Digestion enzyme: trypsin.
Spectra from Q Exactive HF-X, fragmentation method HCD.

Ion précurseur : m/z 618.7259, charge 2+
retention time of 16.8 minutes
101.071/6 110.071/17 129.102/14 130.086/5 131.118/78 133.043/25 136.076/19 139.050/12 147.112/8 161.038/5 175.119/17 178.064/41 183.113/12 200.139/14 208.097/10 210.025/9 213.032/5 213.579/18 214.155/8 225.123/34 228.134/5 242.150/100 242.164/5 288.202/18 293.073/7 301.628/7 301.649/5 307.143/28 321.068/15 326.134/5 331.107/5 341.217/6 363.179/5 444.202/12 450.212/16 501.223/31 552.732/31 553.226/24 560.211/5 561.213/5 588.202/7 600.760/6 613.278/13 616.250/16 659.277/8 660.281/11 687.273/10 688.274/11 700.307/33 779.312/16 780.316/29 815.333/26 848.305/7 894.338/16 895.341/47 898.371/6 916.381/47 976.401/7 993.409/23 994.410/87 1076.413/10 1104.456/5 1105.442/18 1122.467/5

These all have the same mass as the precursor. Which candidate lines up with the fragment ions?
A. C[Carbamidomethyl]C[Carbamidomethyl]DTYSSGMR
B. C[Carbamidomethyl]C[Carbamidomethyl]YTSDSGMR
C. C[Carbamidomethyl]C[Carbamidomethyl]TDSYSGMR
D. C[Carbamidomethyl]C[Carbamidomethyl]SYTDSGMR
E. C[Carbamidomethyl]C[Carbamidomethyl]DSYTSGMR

Answer: C (C[Carbamidomethyl]C[Carbamidomethyl]TDSYSGMR). Matches (b and y ions) = 7 for A, 6 for B, 10 for C, 6 for D and 6 for E.

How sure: 99%
Fragment ions:
175.119,y1
363.179,y3
450.212,y4
613.278,y5
307.143,y5++
700.307,y6
815.333,y7
916.381,y8
1076.413,y9
321.068,b2
898.371,y8-H2O
133.043,a1
293.073,a2
136.076,Imm-Y